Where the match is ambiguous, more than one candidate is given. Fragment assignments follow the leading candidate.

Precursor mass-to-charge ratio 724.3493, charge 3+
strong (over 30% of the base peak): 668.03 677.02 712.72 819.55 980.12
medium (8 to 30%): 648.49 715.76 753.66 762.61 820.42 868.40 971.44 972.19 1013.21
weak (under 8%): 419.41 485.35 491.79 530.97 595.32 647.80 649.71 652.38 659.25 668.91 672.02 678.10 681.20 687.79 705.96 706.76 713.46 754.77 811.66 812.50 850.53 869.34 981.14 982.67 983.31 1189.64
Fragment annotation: y4 419.41 | y6 +DN 648.49 | y8 +GY 868.40 | y9 +N 982.67 | y9++ 491.79 | y13++ 677.02 | y14++ +A 712.72 | y19++ 980.12 | b8 819.55 | b11++ +PGS 530.97 | b12 +Q[+0.9840] 1189.64 | b12++ 595.32 | b13++ +N 652.38 | b14++ +G 681.20 | b15++ +Y 762.61 | b20++ 1013.21 | y8-H2O 850.53 | y13-H2O++ 668.03 | b15-H2O++ 753.66 | b8 13C 820.42 | y8 13C 869.34
Best match: VIIDLHGAPGSQ[+0.9840]NGYDNSGQK
How sure: 70%
Not ruled out: VIIDLHGAPGSQN[+0.9840]GYDNSGQK - 25%
From protein: Glycoside hydrolase family 5 protein (M408DRAFT_327240, A0A0C2XSA6) | Precursor neutral mass: 2170.026 Da

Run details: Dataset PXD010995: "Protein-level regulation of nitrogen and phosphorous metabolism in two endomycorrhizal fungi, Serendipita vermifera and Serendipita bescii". Sample species: Serendipita vermifera MAFF 305830. The study characterises how two endomycorrhizal Serendipitaceae fungi, Serendipita vermifera and Serendipita bescii, respond at the protein level to nitrogen or phosphorus starvation in vitro. Each fungus was grown in control, nitrogen-starved and phosphorus-starved conditions in biological triplicate, and the culture supernatant proteome was profiled, mostly with duplicate injections. Conditions of this sample: method: 2D LC-MS/MS, LTQ Orbitrap. Proteins were digested with trypsin. Fragment tolerance: 0.5 m/z.